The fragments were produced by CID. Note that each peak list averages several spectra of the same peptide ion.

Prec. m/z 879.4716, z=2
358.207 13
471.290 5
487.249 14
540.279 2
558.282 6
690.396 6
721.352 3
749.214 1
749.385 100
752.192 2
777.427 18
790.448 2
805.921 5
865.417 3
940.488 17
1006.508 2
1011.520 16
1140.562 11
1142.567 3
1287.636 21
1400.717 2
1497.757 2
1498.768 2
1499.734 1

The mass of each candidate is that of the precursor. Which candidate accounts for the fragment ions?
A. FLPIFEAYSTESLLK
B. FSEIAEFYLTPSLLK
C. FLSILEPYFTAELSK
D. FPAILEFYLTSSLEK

Candidate A, FLPIFEAYSTESLLK.

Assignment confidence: 0.99
Peak identities:
- b3, 358.207
- b4, 471.290
- internal PIFE, 487.249
- internal PIFEA, 558.282
- y6, 690.396
- internal PIFEAY, 721.352
- y13++, 749.385
- y7, 777.427
- y14++, 805.921
- y8, 940.488
- y9, 1011.520
- y10, 1140.562
- y11, 1287.636
- y12, 1400.717
- y13, 1497.757
- y13 isotope, 1498.768